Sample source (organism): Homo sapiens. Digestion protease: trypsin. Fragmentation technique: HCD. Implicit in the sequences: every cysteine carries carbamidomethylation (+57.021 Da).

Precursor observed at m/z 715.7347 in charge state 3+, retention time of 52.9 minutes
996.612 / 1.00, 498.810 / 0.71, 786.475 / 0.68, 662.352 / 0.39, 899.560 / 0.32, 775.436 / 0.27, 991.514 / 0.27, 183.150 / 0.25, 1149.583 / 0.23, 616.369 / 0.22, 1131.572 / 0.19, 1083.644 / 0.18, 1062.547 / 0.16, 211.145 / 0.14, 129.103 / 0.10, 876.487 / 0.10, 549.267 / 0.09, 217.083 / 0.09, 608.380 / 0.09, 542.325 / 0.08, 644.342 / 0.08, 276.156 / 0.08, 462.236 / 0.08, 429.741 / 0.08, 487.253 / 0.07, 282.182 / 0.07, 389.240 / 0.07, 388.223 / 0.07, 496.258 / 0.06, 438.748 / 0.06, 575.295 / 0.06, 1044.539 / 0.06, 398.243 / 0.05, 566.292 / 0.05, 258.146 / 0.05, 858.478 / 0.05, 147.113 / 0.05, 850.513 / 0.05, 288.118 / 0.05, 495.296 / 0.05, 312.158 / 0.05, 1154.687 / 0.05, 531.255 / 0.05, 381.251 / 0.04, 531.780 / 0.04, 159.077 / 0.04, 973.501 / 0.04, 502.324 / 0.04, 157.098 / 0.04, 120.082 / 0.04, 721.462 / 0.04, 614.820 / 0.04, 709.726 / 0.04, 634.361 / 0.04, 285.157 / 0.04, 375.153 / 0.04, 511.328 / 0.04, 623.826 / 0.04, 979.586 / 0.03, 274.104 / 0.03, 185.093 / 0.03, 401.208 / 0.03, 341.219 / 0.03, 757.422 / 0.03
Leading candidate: KDFASILTN[Deamidated]ASPLAVNLLEK (secure, 99%)
Elemental formula: C97H161N23O31
Monoisotopic mass: 2144.1729 Da
Mass error: +4.4 ppm
From protein: Mitogen-activated protein kinase 12 (MAPK12, P53778)
Position in protein: 271-290
Order taken from the database: K1-A4, A14-V15
Explained peaks: imm. F 120.082; y1-H2O 129.103; y1 147.113; internal-SP-CO 157.098; internal-AS 159.077; internal-PL-CO 183.150; internal-SP 185.093; internal-PL 211.145; internal-TN[Deamidated] 217.083; y2-H2O 258.146; internal-N[Deamidated]AS 274.104; y2 276.156; internal-PLA 282.182; internal-AVN 285.157; internal-TN[Deamidated]A 288.118; internal-NLL 341.219; internal-TN[Deamidated]AS 375.153; internal-PLAV 381.251; b7 2+ 388.223; y3 389.240; internal-LAVN 398.243; internal-LTN[Deamidated]A 401.208; b8-H2O 2+ 429.741; b8 2+ 438.748; b4 462.236; b9-H2O 2+ 487.253; internal-PLAVN 495.296; b9 2+ 496.258; y9 2+ 498.810; y4 502.324; b5-H2O 531.255; b10 2+ 531.780; y10 2+ 542.325; b5 549.267; b11-H2O 2+ 566.292; b11 2+ 575.295; internal-PLAVNL 608.380; b12-H2O 2+ 614.820; y5 616.369; b12 2+ 623.826; a6 634.361; b6-H2O 644.342; b6 662.352; prec-H2O 3+ 709.726; b7-H2O 757.422; b7 775.436; y7 786.475; b8-H2O 858.478; b8 876.487; y8 899.560; b9-H2O 973.501; y9-NH3 979.586; b9 991.514; y9 996.612; b10-H2O 1044.539; b10 1062.547; y10 1083.644; b11-H2O 1131.572; b11 1149.583; y11 1154.687